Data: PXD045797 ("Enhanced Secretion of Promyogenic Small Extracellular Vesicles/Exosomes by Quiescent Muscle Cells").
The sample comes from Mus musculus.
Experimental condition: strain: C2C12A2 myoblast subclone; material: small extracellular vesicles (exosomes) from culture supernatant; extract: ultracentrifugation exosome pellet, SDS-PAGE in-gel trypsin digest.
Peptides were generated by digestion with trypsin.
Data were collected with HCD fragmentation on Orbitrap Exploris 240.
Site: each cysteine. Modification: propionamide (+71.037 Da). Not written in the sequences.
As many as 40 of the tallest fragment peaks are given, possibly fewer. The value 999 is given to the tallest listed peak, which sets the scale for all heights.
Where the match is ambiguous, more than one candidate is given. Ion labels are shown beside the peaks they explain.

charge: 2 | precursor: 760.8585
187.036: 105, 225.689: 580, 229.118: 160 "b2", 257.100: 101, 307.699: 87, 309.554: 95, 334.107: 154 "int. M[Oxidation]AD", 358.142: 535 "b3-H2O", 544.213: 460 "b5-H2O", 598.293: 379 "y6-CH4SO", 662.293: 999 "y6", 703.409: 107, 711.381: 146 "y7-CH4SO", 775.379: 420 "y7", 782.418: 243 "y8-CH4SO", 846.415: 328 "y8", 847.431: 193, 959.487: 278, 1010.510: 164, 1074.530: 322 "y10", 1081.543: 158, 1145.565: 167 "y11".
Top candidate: EVM[Oxidation]ADLALPM[Oxidation]ADGR, 99%
PTMs: oxidation on M3 and oxidation on M10 | Formula: C62H105N17O23S2 | Calculated mass: 1519.7011 Da | Error: +0.9 ppm | Source protein: Prostacyclin synthase (Ptgis, O35074) | Position in protein: 361-374 | Neutral mass: 1519.702 Da